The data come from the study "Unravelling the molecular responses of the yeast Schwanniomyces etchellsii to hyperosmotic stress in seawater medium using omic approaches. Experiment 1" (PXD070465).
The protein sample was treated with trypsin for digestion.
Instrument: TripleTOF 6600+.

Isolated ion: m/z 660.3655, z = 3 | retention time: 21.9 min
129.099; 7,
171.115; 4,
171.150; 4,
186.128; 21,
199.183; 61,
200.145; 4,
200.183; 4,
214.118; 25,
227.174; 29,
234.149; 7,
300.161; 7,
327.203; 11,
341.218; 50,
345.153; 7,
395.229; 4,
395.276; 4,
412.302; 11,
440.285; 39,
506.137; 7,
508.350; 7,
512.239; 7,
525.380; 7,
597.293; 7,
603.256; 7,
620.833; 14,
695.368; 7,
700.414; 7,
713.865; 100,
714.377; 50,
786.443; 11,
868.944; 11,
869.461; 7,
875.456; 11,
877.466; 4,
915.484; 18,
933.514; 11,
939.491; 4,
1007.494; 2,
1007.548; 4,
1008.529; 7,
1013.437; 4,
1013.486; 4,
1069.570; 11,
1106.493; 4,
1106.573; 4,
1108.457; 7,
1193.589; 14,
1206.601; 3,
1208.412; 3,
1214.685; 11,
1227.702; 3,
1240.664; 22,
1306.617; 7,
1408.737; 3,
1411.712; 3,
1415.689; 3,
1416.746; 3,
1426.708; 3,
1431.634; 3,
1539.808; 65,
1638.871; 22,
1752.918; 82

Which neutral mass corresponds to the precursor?
The expression (m/z − 1.00728) × 3 evaluates to 1978.075 Da.

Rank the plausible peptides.
IINVIGEPIDERGPIESK (99%)

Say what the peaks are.
a2 = 199.183, int. NV = 214.118, b2 = 227.174, y2 = 234.149, int. INV = 327.203, b3 = 341.218, b4 = 440.285, y11^2+ = 620.833, b13-NH3^2+ = 695.368, y13^2+ = 713.865, y7 = 786.443, y8 = 915.484, y17^2+ = 933.514, y9-NH3 = 1013.486, y11 = 1240.664, y13 = 1426.708, y14 = 1539.808, y15 = 1638.871, y16 = 1752.918

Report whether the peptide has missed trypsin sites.
Missed sites: 1, after R12.

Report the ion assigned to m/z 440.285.
m/z 440.285 is b4: the first 4 residues (IINV), charge 1+.

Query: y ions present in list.
y2, y7, y8, y11, y13, y14, y15, y16 and y17.